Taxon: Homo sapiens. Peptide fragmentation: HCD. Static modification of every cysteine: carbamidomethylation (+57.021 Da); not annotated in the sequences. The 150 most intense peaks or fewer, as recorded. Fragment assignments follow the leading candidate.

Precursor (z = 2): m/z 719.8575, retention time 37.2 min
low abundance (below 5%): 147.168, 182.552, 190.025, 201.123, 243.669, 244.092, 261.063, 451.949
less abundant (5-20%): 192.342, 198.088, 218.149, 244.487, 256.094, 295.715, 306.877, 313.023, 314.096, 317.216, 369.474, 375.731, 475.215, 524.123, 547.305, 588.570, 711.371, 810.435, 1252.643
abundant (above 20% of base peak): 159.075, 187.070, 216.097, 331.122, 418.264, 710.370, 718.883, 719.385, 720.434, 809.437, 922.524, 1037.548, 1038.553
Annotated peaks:
y6 710.370
y9 1037.548
y7 809.437
y8 922.524
b2 187.070
a2 159.075
y4 418.264
SQD internal 331.122
SQ internal 216.097
y9 iso1 1038.553
y2 218.149
y6 iso1 711.371
y7 iso1 810.435
b3-H2O 256.094
y5 547.305
y11 1252.643
y3 317.216
SQ-H2O internal 198.088
y2-NH3 201.123
QD internal 244.092
Best hit: DASQDLVYETVAK (high, 99%)
Calculated mass: 1437.6987 Da
Precursor error: +1.2 ppm
Share of listed intensity explained: 68%
Bonds covered: 9 of 12
Species: Homo sapiens
Measured neutral mass: 1437.700 Da